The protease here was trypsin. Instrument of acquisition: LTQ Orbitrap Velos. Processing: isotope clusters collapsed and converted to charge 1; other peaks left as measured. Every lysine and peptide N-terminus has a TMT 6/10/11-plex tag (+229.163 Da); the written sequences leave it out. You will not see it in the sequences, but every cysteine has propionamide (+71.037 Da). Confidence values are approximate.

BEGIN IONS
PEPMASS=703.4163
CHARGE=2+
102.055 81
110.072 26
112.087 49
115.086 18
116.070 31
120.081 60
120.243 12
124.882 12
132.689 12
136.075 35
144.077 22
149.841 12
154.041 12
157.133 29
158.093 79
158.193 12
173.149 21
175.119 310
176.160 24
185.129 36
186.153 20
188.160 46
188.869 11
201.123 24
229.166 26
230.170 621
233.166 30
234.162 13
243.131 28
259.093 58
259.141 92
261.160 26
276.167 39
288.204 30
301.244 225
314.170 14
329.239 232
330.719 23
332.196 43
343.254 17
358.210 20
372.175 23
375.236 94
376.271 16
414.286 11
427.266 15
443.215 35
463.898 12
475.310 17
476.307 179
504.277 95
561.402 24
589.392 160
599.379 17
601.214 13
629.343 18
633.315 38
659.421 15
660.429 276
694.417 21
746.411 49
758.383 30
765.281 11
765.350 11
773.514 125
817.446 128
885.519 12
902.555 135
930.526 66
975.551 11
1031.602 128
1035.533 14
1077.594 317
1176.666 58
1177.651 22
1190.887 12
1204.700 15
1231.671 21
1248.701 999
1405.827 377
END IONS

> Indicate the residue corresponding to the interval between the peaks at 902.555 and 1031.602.
With a residue mass of 129.043, glutamate (E) matches the gap of 129.047.

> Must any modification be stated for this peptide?
No, none.

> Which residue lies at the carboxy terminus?
Arginine (R).

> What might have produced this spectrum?
VFIAIEEVTR
Estimated probability: 0.99

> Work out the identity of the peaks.
175.119 -> y(1), 276.167 -> y(2), 375.236 -> y(3), 504.277 -> y(4), 633.315 -> y(5), 746.411 -> y(6), 817.446 -> y(7), 930.526 -> y(8), 1077.594 -> y(9), 329.239 -> b(1), 476.307 -> b(2), 589.392 -> b(3), 660.429 -> b(4), 773.514 -> b(5), 902.555 -> b(6), 1031.602 -> b(7), 158.093 -> y(1)-NH3, 259.141 -> y(2)-NH3, 358.210 -> y(3)-NH3, 301.244 -> a(1), 561.402 -> a(3), 694.417 -> parent-H2O++, 1405.827 -> parent, 157.133 -> IA-CO internal, 185.129 -> IA internal, 201.123 -> VT internal, 233.166 -> FI-CO internal, 259.093 -> EE internal, 261.160 -> FI internal, 314.170 -> AIE internal, 332.196 -> FIA internal, 372.175 -> IEE internal, 443.215 -> AIEE internal, 102.055 -> immonium E, 112.087 -> immonium R-NH3, 120.081 -> immonium F, 230.170 -> intact tag

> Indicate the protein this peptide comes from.
Dedicator of cytokinesis protein 5 (Dock5, B2RY04), residues 515 to 524.

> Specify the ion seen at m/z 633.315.
The annotation at m/z 633.315 is y(5), which stands for the last 5 residues (EEVTR), charge 1+.

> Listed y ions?
y1, y2, y3, y4, y5, y6, y7, y8 and y9.

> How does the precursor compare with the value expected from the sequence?
The calculated m/z is 703.4163, so the error is +0.1 ppm.